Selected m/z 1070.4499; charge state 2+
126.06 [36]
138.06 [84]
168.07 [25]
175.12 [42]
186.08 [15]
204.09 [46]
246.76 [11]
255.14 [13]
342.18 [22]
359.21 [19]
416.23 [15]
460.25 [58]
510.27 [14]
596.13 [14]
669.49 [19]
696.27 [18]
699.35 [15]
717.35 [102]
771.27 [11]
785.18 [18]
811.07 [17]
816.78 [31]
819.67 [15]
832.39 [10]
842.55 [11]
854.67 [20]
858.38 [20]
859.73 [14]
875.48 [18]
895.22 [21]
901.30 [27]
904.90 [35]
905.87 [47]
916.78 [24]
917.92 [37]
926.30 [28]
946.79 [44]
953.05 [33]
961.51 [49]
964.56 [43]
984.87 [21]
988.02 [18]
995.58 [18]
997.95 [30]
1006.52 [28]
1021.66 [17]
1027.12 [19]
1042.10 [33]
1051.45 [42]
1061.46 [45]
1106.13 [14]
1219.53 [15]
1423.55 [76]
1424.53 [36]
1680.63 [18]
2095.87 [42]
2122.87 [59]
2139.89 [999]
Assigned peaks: 175.12: y1 | 342.18: y3-NH3 | 359.21: y3 | 460.25: y4 | 699.35: y6-H2O | 717.35: y6 | 832.39: y7 | 1061.46: precursor-H2O++ | 1219.53: y10 | 1423.55: b13 | 1680.63: b15 | 2139.89: precursor
Possible peptides:
* LSEGSQPAEEEEDQETPSR + a sodium ion in place of a proton (+21.982 Da) (site open) (confidence 40%)

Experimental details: The biological material was derived from Homo sapiens. The study maps chromatin-bound STAG1 (SA1) interaction partners in HCT116 cells with and without acute auxin-induced RAD21 (cohesin) degradation. SA1 immunoprecipitations from untreated, auxin-treated, control siRNA and SA1 siRNA cells, plus IgG mock pulldowns, were compared by label-free quantification in three biological replicates. The sample: strain: HCT116 RAD21-mAID-mClover OsTIR1; material: chromatin-bound protein immunoprecipitate. Proteolysis: trypsin. Instrument: Q Exactive. Processing: isotope clusters collapsed and converted to charge 1; other peaks left as measured.